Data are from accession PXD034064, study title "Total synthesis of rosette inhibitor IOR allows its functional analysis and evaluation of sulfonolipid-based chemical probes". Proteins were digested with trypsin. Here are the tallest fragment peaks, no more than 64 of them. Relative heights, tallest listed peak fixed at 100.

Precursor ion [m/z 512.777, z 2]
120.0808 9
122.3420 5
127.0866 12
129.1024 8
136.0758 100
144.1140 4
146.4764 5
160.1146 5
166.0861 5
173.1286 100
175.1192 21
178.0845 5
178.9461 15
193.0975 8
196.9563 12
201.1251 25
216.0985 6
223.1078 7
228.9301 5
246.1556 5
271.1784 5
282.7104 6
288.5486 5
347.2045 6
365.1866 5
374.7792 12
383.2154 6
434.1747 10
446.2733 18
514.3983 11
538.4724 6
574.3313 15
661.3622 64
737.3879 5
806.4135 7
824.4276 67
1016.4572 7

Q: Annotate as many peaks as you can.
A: {"175.1192": "y1", "246.1556": "y2", "347.2045": "y3", "446.2733": "y4", "574.3313": "y5", "661.3622": "y6", "824.4276": "y7", "201.1251": "b2", "806.4135": "y7-H2O", "173.1286": "a2", "216.0985": "int. SQ", "136.0758": "imm. Y"}

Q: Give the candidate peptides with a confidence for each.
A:
1. SLYSQVTAR	confident

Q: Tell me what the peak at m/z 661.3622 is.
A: mz=661.3622; ion=y6; description=the last 6 residues (SQVTAR), charge 1+